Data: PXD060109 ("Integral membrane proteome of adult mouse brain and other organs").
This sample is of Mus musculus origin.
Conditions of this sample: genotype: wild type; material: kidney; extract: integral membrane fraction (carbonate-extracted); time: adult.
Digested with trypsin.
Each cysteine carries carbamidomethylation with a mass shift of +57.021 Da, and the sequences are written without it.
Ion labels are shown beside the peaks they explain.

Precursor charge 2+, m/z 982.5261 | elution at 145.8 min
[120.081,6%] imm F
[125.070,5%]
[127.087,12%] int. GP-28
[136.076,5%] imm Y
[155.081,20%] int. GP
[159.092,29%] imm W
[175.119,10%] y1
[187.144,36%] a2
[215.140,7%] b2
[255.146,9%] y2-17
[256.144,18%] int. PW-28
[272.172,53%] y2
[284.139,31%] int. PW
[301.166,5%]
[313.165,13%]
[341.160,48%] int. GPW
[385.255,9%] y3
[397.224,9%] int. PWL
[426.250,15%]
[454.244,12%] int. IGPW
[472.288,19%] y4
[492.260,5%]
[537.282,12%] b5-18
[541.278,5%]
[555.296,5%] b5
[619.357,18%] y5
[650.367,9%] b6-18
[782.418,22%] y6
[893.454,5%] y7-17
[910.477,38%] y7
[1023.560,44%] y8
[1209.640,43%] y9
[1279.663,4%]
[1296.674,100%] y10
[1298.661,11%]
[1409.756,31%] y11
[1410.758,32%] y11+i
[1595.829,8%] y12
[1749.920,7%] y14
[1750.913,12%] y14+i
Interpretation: TIGPWLSWLQYFSIPR
ID confidence: secure, 99%
Competing matches: none close
Chemical formula: C97H138N22O22
Mass error: +1.0 ppm
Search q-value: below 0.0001
Taxon: Mus musculus
Precursor neutral mass: 1963.038 Da
Order not shown by the fragments: T1-I2, G3-P4